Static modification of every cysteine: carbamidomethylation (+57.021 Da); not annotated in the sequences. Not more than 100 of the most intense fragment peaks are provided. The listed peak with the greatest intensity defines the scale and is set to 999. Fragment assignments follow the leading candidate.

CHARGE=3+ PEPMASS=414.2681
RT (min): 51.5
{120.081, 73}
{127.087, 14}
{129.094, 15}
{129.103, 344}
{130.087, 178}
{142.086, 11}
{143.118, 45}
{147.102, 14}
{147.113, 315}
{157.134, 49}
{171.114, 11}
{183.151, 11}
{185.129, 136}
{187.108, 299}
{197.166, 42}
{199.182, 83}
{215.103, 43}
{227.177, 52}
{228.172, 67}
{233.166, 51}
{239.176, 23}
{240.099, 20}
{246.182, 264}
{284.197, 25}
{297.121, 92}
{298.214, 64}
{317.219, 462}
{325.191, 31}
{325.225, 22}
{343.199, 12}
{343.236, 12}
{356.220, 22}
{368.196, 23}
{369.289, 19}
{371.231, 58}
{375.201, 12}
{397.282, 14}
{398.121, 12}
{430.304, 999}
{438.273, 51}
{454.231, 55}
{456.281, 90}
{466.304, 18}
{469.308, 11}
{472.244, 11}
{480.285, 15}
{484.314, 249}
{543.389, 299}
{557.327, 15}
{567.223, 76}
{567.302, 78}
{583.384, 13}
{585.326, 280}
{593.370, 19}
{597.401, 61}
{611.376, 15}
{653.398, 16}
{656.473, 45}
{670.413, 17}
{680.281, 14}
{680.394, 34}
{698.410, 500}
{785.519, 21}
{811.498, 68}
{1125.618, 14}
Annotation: 147.11 [y1], 246.18 [y2], 317.22 [y3], 430.30 [y4], 543.39 [y5], 656.47 [y6], 785.52 [y7], 215.10 [b2], 343.20 [b3], 456.28 [b4], 585.33 [b5], 698.41 [b6], 811.50 [b7], 129.10 [y1-18], 130.09 [y1-17], 228.17 [y2-18], 325.19 [b3-18], 438.27 [b4-18], 680.39 [b6-18], 187.11 [a2], 670.41 [a6], 143.12 [internal AV-28], 157.13 [internal LA-28], 171.11 [internal AV], 185.13 [internal LA], 199.18 [internal LI-28], 227.18 [internal LI], 284.20 [internal LAV], 298.21 [internal ILA], 356.22 [internal IEL], 371.23 [internal KIE], 397.28 [internal ILAV], 484.31 [internal KIEL]
Hits:
  DVKIELILAVK 99%
Modified residues: none
Molecular formula: C58H105N13O16
Error: +1.8 ppm
Matched intensity: 85%
From protein: Ran-binding protein 6 (RANBP6, O60518)
Position in protein: 96-106
Species: Homo sapiens

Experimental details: Species sampled: Homo sapiens. Protease: trypsin. Dissociation method: HCD.